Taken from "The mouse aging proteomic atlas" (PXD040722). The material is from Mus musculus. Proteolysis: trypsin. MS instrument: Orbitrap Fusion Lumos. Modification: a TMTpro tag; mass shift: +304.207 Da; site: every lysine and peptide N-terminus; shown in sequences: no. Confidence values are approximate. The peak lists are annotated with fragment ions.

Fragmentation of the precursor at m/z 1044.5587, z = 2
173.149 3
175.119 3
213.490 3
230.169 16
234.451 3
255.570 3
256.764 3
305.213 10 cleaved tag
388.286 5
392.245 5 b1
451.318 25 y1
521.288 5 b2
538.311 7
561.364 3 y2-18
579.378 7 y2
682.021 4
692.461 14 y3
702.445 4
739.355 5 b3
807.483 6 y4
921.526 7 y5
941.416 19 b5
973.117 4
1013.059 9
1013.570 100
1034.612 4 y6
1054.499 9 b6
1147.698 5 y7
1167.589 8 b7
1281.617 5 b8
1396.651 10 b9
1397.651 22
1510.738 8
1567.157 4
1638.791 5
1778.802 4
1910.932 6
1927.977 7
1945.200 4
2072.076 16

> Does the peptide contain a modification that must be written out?
Yes; dioxidation on W3.

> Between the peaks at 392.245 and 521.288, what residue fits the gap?
Difference 129.043, in line with glutamate (E) (residue mass 129.043).

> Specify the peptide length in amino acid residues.
The peptide has 12 residues.

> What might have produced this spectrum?
SEW(diox)SDLLNDLQK, probability 0.90

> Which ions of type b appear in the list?
b1, b2, b3, b5, b6, b7, b8 and b9.